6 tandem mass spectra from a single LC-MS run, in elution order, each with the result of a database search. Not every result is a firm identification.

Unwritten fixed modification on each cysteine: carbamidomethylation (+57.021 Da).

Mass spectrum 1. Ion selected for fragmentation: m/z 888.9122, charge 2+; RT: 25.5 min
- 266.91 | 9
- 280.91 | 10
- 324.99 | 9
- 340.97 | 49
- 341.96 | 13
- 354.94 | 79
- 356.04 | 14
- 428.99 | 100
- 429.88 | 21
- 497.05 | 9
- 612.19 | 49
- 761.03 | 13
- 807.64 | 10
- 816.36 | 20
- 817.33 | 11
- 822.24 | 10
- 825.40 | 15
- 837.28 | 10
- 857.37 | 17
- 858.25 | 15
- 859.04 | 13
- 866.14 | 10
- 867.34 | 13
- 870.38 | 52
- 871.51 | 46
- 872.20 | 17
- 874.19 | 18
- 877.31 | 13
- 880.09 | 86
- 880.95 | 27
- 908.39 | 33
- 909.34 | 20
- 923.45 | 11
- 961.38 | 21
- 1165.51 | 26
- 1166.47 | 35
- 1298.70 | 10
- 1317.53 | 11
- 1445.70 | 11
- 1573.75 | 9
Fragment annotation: b3 340.97, b4 497.05, b5 612.19, y7 816.36, y7+i 817.33, precursor-18(2+) 880.09, b8 961.38, y10 1165.51, b13 1573.75
Rank 1: ENPRN[Deamidated]FSDNQLQEGK
Assignment confidence: about even, 55%
Measured neutral mass: 1775.810 Da

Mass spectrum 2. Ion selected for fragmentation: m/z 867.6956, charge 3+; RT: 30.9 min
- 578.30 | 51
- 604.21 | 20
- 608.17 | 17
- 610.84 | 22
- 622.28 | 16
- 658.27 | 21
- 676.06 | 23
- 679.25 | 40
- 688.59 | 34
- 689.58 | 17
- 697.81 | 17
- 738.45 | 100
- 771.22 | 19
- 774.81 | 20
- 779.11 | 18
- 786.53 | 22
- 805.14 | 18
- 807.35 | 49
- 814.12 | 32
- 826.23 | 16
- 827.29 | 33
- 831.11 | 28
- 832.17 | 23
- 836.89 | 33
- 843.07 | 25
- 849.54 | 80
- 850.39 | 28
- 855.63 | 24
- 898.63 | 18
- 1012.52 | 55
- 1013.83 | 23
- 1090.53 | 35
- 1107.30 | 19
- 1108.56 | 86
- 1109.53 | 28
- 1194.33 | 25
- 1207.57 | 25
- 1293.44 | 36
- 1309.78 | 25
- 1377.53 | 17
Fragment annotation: y5 578.30, y11(2+) 604.21, b7 658.27, y6 679.25, b13(2+) 697.81, b14-18(2+) 738.45, b15(2+) 805.14, y7 807.35, b19(2+) 1012.52, y10 1108.56, y10+i 1109.53, b11 1194.33, y11 1207.57, b12 1293.44
Rank 1: NSAGQAECSCQ[Deamidated]VTVDDAQTSENTK
Assignment confidence: about even, 55%
Next best: N[Deamidated]SAGQAECSCQVTVDDAQTSENTK (less likely, 25%); NSAGQ[Deamidated]AECSCQVTVDDAQTSENTK (less likely, 10%)
The doubt is over which residue is modified.
Measured neutral mass: 2600.065 Da

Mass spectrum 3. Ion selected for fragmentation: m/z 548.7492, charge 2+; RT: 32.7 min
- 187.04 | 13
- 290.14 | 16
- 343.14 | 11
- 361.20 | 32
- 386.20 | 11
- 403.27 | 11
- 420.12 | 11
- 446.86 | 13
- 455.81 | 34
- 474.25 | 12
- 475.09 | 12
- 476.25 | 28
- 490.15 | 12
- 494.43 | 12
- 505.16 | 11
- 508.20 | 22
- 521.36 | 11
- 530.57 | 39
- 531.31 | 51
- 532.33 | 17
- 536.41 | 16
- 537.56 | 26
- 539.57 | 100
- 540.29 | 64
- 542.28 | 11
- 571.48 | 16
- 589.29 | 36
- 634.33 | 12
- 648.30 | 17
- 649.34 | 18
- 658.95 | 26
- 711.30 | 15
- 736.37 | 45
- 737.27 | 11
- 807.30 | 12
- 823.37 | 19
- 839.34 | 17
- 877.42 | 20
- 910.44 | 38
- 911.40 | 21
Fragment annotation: b2 187.04, y2 290.14, b4-18 or y3-18 343.14, y3 361.20, y8(2+) 455.81, y4 474.25, b5-18 490.15, b5 508.20, precursor-18(2+) 539.57, y5 589.29, y6 736.37, y6+i 737.27, b8 807.30, y7 823.37, y8 910.44, y8+i 911.40
Rank 1: GESSFDLADR
Assignment confidence: almost certain, 99%
Measured neutral mass: 1095.484 Da

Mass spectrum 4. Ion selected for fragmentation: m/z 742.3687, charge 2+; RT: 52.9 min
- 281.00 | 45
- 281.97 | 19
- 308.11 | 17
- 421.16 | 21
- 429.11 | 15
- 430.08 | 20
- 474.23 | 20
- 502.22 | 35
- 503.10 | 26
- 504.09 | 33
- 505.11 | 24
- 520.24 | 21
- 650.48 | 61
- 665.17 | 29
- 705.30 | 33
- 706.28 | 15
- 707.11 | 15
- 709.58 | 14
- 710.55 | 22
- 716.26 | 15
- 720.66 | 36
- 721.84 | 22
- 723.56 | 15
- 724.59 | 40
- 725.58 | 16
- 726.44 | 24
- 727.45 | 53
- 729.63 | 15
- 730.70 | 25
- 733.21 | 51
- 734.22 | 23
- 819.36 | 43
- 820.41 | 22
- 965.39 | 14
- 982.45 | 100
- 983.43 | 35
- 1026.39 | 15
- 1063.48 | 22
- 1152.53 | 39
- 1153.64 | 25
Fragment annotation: no assignments
Rank 1: no reliable match
Measured neutral mass: 1482.723 Da

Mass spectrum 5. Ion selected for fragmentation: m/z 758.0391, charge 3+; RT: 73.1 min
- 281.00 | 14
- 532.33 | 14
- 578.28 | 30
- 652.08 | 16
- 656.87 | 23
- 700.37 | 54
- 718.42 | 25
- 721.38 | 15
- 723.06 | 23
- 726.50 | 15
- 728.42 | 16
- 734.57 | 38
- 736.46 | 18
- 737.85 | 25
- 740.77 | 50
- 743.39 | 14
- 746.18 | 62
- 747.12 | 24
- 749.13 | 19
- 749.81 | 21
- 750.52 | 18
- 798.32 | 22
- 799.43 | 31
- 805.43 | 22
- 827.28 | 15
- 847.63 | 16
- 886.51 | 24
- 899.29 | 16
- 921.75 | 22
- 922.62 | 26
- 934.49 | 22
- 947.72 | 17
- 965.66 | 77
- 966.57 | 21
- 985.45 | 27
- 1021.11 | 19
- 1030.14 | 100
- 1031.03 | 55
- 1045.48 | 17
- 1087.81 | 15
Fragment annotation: y5 578.28, y11(2+) 656.87, b12(2+) 734.57, y12(2+) 749.81, y7 805.43, y15(2+) 921.75, y8 934.49, y16(2+) 965.66, y17-18(2+) 1021.11, y17(2+) 1030.14
Rank 1: VNESTQN[Deamidated]WHQLENIGNFIK
Assignment confidence: about even, 55%
Next best: VNESTQ[Deamidated]NWHQLENIGNFIK (less likely, 25%); VNESTQNWHQ[Deamidated]LENIGNFIK (less likely, 5%)
The doubt is over which residue is modified.
Measured neutral mass: 2271.095 Da

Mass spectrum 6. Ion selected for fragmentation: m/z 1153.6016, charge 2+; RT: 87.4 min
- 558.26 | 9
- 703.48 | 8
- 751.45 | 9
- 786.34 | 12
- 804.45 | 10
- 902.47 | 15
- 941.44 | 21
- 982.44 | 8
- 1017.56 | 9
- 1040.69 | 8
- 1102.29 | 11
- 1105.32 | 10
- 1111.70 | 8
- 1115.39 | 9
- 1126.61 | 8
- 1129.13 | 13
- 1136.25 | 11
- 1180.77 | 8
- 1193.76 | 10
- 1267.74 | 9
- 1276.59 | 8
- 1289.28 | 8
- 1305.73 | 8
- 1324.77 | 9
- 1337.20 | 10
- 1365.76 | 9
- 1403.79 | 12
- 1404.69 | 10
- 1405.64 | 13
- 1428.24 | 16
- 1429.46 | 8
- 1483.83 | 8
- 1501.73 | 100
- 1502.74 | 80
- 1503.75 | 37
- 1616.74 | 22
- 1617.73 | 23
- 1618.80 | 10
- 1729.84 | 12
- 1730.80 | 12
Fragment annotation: b5-18 558.26, y12(2+) 751.45, b7-18 786.34, b7 804.45, y7 902.47, y8 1017.56, y9 1180.77, y10 1267.74, b12 1403.79, y11 1404.69, y12 1501.73, y12+i 1502.74, y13 1616.74, y13+i 1617.73, y14 1729.84, y14+i 1730.80
Rank 1: YVTVLLDPHSYDTVVWELR picked at isotope +1
Assignment confidence: highly likely, 90%
Measured neutral mass: 2305.189 Da (M+1 peak)

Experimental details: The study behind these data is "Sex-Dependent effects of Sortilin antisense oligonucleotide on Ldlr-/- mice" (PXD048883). Organism: Mus musculus. Aortic arches bead-homogenized, digested with the iST kit (30 µg protein); label-free nanoLC-MS/MS on C18 (90 min gradient) with an Orbitrap Fusion Lumos, top-speed CID and ion-trap MS/MS. Conditions of this sample: material: aortic arch; genotype: Ldlr knockout; medium: high-fat diet; time: 15 weeks of treatment; treatment: control antisense oligonucleotide (ASO-CT). Protease: trypsin. Spectra were acquired by CID fragmentation; the instrument was Orbitrap Fusion Lumos. Fragment m/z values are accurate only to about 0.5.